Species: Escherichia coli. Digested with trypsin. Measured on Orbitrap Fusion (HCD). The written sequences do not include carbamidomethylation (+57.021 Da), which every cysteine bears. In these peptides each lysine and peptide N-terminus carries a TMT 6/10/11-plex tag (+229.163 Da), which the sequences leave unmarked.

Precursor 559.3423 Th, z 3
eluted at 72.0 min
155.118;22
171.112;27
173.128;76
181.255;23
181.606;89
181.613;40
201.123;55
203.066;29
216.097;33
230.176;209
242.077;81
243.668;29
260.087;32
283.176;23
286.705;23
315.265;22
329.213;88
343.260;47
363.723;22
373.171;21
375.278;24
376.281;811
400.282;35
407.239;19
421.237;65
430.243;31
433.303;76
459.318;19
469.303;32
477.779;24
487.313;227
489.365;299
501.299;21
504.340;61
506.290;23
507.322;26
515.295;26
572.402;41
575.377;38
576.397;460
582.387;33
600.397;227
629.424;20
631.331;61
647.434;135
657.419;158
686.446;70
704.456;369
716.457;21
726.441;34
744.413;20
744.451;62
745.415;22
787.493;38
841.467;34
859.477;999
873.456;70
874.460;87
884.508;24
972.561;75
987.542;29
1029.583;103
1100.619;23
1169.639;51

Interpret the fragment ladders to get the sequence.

Precursor m/z 559.3423 at 3+ works out to 1675.005 Da neutral mass.

Series: y; read from: C-terminus; start: water plus a proton (19.018):
y1 376.281: +357.263 = K(+229.16)
y2 489.365: +113.084 = L/I
y3 576.397: +87.032 = S
y4 647.434: +71.037 = A
y5 704.456: +57.022 = G
Taking the last y ion from MH+ leaves 971.56 = an unresolved gap

The b series is read from the N-terminus and starts from a proton (1.007):
b1 343.260: +342.253 = L/I with the terminal +229.16
b2 400.282: +57.022 = G
b3 487.313: +87.031 = S
b4 600.397: +113.084 = L/I
b5 657.419: +57.022 = G
b6 744.451: +87.032 = S
b7 859.477: +115.026 = D
b8 972.561: +113.084 = L/I
b9 1029.583: +57.022 = G
b10 1100.619: +71.036 = A
Last b ion to whole peptide (MH+, less water): 557.38 = an unresolved gap

The matched peptide reads LGSIGSDLGASIK and has a calculated mass of 1674.992 Da. The masses do not tell L from I, so that choice is not read from the ladders.

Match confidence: confident
Annotation: y1 (376.281), y2 (489.365), y3 (576.397), y4 (647.434), y5 (704.456), b1 (343.260), b2 (400.282), b3 (487.313), b4 (600.397), b5 (657.419), b6 (744.451), b7 (859.477), b8 (972.561), b9 (1029.583), b10 (1100.619), y4-H2O (629.424), y5-H2O (686.446), y8-H2O²⁺ (501.299), b3-H2O (469.303), b4-H2O (582.387), b6-H2O (726.441), b7-H2O (841.467), b11-H2O (1169.639), a1 (315.265), a3 (459.318), a4 (572.402), a6 (716.457), int(IG) (171.112), int(SI-CO) (173.128), int(SI) (201.123), int(GSD) (260.087)